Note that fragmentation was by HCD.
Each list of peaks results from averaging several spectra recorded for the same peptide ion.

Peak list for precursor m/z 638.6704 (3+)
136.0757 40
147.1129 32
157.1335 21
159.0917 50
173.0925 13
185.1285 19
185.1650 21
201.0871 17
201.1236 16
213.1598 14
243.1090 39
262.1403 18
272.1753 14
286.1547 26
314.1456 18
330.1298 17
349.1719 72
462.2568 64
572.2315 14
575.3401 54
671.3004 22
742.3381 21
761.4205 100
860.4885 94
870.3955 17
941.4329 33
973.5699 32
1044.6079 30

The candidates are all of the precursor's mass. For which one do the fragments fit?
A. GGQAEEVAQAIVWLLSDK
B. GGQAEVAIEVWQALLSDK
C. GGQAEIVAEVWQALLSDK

Answer: A
Counting the matched b and y ions gives 16 for A, 7 for B and 7 for C.

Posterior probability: 99%
Assignments: 147.1129 (y1+), 157.1335 (internal-AI-CO), 159.0917 (W immonium), 173.0925 (internal-AE-CO), 185.1285 (internal-AI), 185.1650 (internal-IV-CO), 201.0871 (internal-AE), 201.1236 (internal-LS), 213.1598 (internal-IV), 243.1090 (b3+), 262.1403 (y2+), 286.1547 (a4+), 314.1456 (b4+), 330.1298 (internal-AEE), 349.1719 (y3+), 462.2568 (y4+), 572.2315 (b6+), 575.3401 (y5+), 671.3004 (b7+), 742.3381 (b8+), 761.4205 (y6+), 860.4885 (y7+), 870.3955 (b9+), 941.4329 (b10+), 973.5699 (y8+), 1044.6079 (y9+)